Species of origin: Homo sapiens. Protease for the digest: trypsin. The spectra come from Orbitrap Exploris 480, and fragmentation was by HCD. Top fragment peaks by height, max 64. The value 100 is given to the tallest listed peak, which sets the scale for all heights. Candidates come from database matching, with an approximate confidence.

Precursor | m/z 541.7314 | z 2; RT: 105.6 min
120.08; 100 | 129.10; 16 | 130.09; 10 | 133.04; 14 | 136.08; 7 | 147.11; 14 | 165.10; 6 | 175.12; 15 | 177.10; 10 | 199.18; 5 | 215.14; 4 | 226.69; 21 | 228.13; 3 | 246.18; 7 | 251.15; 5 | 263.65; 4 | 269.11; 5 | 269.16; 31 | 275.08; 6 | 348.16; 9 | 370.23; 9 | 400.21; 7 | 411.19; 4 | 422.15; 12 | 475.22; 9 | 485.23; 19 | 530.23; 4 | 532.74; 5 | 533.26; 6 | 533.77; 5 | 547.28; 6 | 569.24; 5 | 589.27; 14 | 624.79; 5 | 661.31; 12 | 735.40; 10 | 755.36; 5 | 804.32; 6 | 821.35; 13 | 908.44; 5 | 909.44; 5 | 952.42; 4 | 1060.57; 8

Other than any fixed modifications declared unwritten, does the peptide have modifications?
Yes. What should be reported: carbamidomethylation on C4.

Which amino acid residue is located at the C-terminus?
L/I, leucine or isoleucine.

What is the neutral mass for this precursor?
M = (m/z − 1.00728) × 2 = 1081.448 Da.

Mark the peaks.
269.16  y2 +HL
400.21  y3 +M
547.28  y4 +F
661.31  y5 +N
821.35  y6 +C[Carbamidomethyl]
422.15  b4
251.15  y2-H2O
804.32  y6-NH3
532.74  prec-H2O²⁺
120.08  imm F
133.04  imm C(cam)

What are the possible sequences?
* GGFC[Carbamidomethyl]NFMHL | very strong

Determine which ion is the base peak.
m/z 120.08, ion imm F, the immonium ion of phenylalanine.